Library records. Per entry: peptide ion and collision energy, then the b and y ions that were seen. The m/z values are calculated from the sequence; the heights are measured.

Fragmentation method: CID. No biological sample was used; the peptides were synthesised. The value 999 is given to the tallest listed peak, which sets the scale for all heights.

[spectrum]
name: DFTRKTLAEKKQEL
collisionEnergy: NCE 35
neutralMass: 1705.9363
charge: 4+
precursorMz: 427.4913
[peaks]
> 648.3464/70 <b5>
> 645.3930/20 <y5>
> 595.8300/20 <b10 2+>
> 594.3533/20 <y10 2+>
> 531.7825/999 <b9 2+>
> 530.3058/120 <y9 2+>
> 525.9545/360 <b13 3+>
> 520.2514/190 <b4>
> 517.2980/50 <y4>
> 482.2876/969 <y12 3+>
> 479.7820/100 <y8 2+>
> 467.2613/40 <b8 2+>
> 448.6050/30 <y11 3+>
> 440.2541/10 <b11 3+>
> 397.5558/20 <b10 3+>
> 396.5713/20 <y10 3+>
> 389.2031/20 <y3>
> 387.7214/30 <y6 2+>
> 375.2007/30 <b6 2+>
> 364.1503/50 <b3>
> 353.8730/30 <y9 3+>
> 324.6768/20 <b5 2+>
> 323.2001/120 <y5 2+>
> 263.1026/40 <b2>
> 216.7870/20 <b5 3+>
> 132.1019/20 <y1>

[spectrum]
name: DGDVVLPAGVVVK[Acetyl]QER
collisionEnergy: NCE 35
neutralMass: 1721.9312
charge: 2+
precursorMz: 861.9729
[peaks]
> 1419.7842/10 <b14>
> 1336.7947/50 <y12>
> 1291.7256/30 <b13>
> 1237.7263/210 <y11>
> 1124.6422/999 <y10>
> 1121.6201/30 <b12>
> 1027.5895/20 <y9>
> 1022.5517/30 <b11>
> 956.5524/70 <y8>
> 923.4833/50 <b10>
> 899.5309/20 <y7>
> 824.4149/20 <b9>
> 800.4625/100 <y6>
> 767.3934/30 <b8>
> 718.4352/10 <y13 2+>
> 701.3940/60 <y5>
> 668.9010/20 <y12 2+>
> 619.3668/50 <y11 2+>
> 602.3256/70 <y4>
> 599.3035/300 <b6>
> 562.8248/60 <y10 2+>
> 486.2195/140 <b5>
> 432.2201/30 <y3>
> 387.1510/60 <b4>
> 288.0826/30 <b3>

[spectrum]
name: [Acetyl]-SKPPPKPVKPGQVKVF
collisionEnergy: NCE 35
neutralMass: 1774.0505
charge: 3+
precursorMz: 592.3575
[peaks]
> 1098.6670/10 <y10>
> 1001.6143/40 <y9>
> 873.5193/10 <b8>
> 805.4930/40 <b15 2+>
> 774.4509/90 <y7>
> 759.4637/999 <y14 2+>
> 755.9589/190 <b14 2+>
> 710.9374/160 <y13 2+>
> 691.9114/40 <b13 2+>
> 677.3981/230 <y6>
> 662.4110/50 <y12 2+>
> 578.3478/30 <b11 2+>
> 549.3031/120 <b5>
> 501.3108/90 <y9 2+>
> 492.3181/30 <y4>
> 452.2504/30 <b4>
> 451.7766/40 <y8 2+>
> 437.2633/10 <b8 2+>
> 393.2496/10 <y3>
> 387.7291/80 <y7 2+>
> 355.1976/10 <b3>
> 265.1547/30 <y2>
> 258.1448/20 <b2>

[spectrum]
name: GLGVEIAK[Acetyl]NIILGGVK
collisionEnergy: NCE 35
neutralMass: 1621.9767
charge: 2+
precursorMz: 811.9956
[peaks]
> 1476.8784/380 <b15>
> 1452.8784/20 <y14>
> 1395.8569/20 <y13>
> 1377.8101/60 <b14>
> 1320.7886/110 <b13>
> 1296.7886/519 <y12>
> 1263.7671/450 <b12>
> 1167.7460/689 <y11>
> 1150.6830/430 <b11>
> 1054.6619/999 <y10>
> 1037.5990/260 <b10>
> 983.6248/739 <y9>
> 924.5149/20 <b9>
> 783.4849/819 <y15 2+>
> 738.9429/110 <b15 2+>
> 726.9429/290 <y14 2+>
> 699.4763/230 <y7>
> 698.4321/250 <y13 2+>
> 689.4086/70 <b14 2+>
> 660.8979/110 <b13 2+>
> 648.8979/190 <y12 2+>
> 640.3665/320 <b7>
> 632.3872/80 <b12 2+>
> 586.3923/400 <y6>
> 584.3766/60 <y11 2+>
> 569.3293/240 <b6>
> 492.3160/40 <y9 2+>
> 473.3082/679 <y5>
> 462.7611/20 <b9 2+>
> 456.2453/180 <b5>
> 407.2633/10 <y8 2+>
> 360.2242/480 <y4>
> 327.2027/120 <b4>
> 303.2027/120 <y3>
> 246.1812/40 <y2>

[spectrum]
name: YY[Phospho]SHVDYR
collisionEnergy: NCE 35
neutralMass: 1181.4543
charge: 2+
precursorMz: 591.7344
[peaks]
> 1019.3983/10 <y7>
> 1008.3499/30 <b7>
> 845.2866/999 <b6>
> 776.3686/200 <y6>
> 730.2596/130 <b5>
> 689.3365/60 <y5>
> 631.1912/60 <b4>
> 552.2776/90 <y4>
> 510.2028/40 <y7 2+>
> 494.1323/30 <b3>
> 453.2092/120 <y3>
> 407.1003/110 <b2>
> 388.6879/10 <y6 2+>
> 338.1823/969 <y2>
> 175.1190/10 <y1>

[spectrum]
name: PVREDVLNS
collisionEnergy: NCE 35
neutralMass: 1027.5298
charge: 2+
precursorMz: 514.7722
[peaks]
> 923.4945/20 <b8>
> 832.4159/30 <y7>
> 809.4516/539 <b7>
> 696.3675/220 <b6>
> 597.2991/60 <b5>
> 482.2722/30 <b4>
> 466.2458/10 <y8 2+>
> 462.2509/999 <b8 2+>
> 432.2453/20 <y4>
> 405.2294/130 <b7 2+>
> 353.2296/70 <b3>
> 348.6874/20 <b6 2+>
> 333.1768/50 <y3>
> 299.1532/10 <b5 2+>
> 220.0928/150 <y2>
> 197.1284/10 <b2>

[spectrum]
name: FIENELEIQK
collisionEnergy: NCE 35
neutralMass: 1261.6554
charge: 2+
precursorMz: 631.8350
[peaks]
> 1116.5571/130 <b9>
> 1115.5942/20 <y9>
> 1002.5102/999 <y8>
> 988.4986/80 <b8>
> 875.4146/110 <b7>
> 873.4677/360 <y7>
> 759.4247/110 <y6>
> 746.3719/120 <b6>
> 517.2980/330 <y4>
> 504.2453/40 <b4>
> 501.7588/70 <y8 2+>
> 390.2024/80 <b3>
> 388.2554/220 <y3>
> 275.1714/70 <y2>
> 261.1598/210 <b2>

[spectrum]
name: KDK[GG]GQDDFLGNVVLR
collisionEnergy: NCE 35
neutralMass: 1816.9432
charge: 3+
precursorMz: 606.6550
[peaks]
> 1048.4694/50 <b8>
> 917.5567/40 <y8>
> 901.4010/50 <b7>
> 845.4314/40 <y14 2+>
> 822.4230/90 <b14 2+>
> 787.9179/30 <y13 2+>
> 786.3741/30 <b6>
> 770.4883/260 <y7>
> 765.8810/80 <b13 2+>
> 716.3468/270 <b12 2+>
> 671.3471/50 <b5>
> 666.8489/90 <y12 2+>
> 657.4042/899 <y6>
> 600.3828/130 <y5>
> 581.2804/999 <b9 2+>
> 574.3090/50 <y10 2+>
> 543.2885/40 <b4>
> 524.7383/260 <b8 2+>
> 516.7955/40 <y9 2+>
> 486.3398/110 <y4>
> 459.2820/50 <y8 2+>
> 451.2041/70 <b7 2+>
> 393.6907/30 <b6 2+>
> 387.2714/250 <y3>
> 385.7478/60 <y7 2+>
> 288.2030/60 <y2>
> 244.1292/10 <b2>
> 175.1190/10 <y1>

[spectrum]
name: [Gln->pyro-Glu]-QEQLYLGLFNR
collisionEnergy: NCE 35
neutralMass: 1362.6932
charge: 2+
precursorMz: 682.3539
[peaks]
> 1075.5459/110 <b9>
> 995.5673/40 <y8>
> 928.4775/350 <b8>
> 882.4832/370 <y7>
> 815.3934/290 <b7>
> 758.3719/549 <b6>
> 719.4199/679 <y6>
> 645.2878/809 <b5>
> 606.3358/999 <y5>
> 562.3166/50 <y9 2+>
> 549.3143/140 <y4>
> 482.2245/390 <b4>
> 436.2303/529 <y3>
> 369.1405/250 <b3>
> 289.1619/90 <y2>
> 241.0819/10 <b2>

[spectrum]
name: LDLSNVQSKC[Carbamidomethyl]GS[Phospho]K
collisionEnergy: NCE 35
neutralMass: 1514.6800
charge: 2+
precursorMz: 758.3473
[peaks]
> 1369.5818/20 <b12>
> 1287.5763/10 <y11>
> 1202.5834/40 <b11>
> 1174.4922/50 <y10>
> 1145.5619/60 <b10>
> 1087.4602/70 <y9>
> 985.5313/90 <b9>
> 973.4172/90 <y8>
> 874.3488/30 <y7>
> 857.4363/230 <b8>
> 770.4043/50 <b7>
> 746.2903/160 <y6>
> 685.2945/20 <b12 2+>
> 659.2582/70 <y5>
> 644.2917/999 <y11 2+>
> 642.3457/180 <b6>
> 587.7498/190 <y10 2+>
> 544.2337/50 <y9 2+>
> 543.2773/70 <b5>
> 531.1633/70 <y4>
> 487.2123/20 <y8 2+>
> 429.2344/40 <b4>
> 373.6488/10 <y6 2+>
> 371.1326/20 <y3>
> 342.2024/40 <b3>
> 314.1112/20 <y2>
> 229.1183/20 <b2>

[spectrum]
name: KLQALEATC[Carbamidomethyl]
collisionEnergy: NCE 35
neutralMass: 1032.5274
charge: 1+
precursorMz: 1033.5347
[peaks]
> 905.4397/60 <y8>
> 855.4935/999 <b8>
> 792.3557/70 <y7>
> 754.4457/619 <b7>
> 683.4086/390 <b6>
> 664.2971/20 <y6>
> 593.2599/20 <y5>
> 554.3661/200 <b5>
> 480.1759/20 <y4>
> 441.2820/60 <b4>
> 370.2449/30 <b3>

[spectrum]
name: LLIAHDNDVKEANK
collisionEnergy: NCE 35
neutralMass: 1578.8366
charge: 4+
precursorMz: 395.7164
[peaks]
> 620.7994/40 <y11 2+>
> 585.2809/30 <y10 2+>
> 516.7515/20 <y9 2+>
> 489.5914/410 <y13 3+>
> 461.2354/30 <y4>
> 459.2380/10 <y8 2+>
> 451.8968/999 <y12 3+>
> 446.7298/230 <b8 2+>
> 440.5700/10 <b12 3+>
> 414.2021/50 <y11 3+>
> 344.7030/599 <y6 2+>
> 295.1689/10 <y5 2+>
> 227.1754/100 <b2>

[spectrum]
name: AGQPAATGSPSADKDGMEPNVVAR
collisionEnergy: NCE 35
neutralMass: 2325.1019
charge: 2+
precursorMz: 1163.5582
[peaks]
> 1981.8920/10 <b21>
> 1972.9393/20 <y20>
> 1901.9022/40 <y19>
> 1830.8651/90 <y18>
> 1729.8174/150 <y17>
> 1672.7959/190 <y16>
> 1671.7279/130 <b18>
> 1585.7639/430 <y15>
> 1542.6853/30 <b17>
> 1488.7111/40 <y14>
> 1411.6448/20 <b16>
> 1401.6791/50 <y13>
> 1354.6233/280 <b15>
> 1330.6420/100 <y12>
> 1239.5964/20 <b14>
> 1215.6150/330 <y11>
> 1128.0397/30 <y23 2+>
> 1111.5015/100 <b13>
> 1099.5289/460 <y22 2+>
> 1087.5200/160 <y10>
> 1076.5024/20 <b23 2+>
> 1040.9839/10 <b22 2+>
> 1035.4996/999 <y21 2+>
> 996.4745/20 <b12>
> 991.4496/60 <b21 2+>
> 986.9733/20 <y20 2+>
> 972.4931/659 <y9>
> 951.4547/140 <y19 2+>
> 941.9154/10 <b20 2+>
> 915.4717/100 <y8>
> 865.4124/50 <y17 2+>
> 836.9016/30 <y16 2+>
> 836.3676/20 <b18 2+>
> 793.3856/60 <y15 2+>
> 784.4312/100 <y7>
> 741.3526/60 <b9>
> 706.3260/30 <b16 2+>
> 655.3886/440 <y6>
> 654.3206/20 <b8>
> 597.2991/20 <b7>
> 496.2514/40 <b6>
> 444.2929/10 <y4>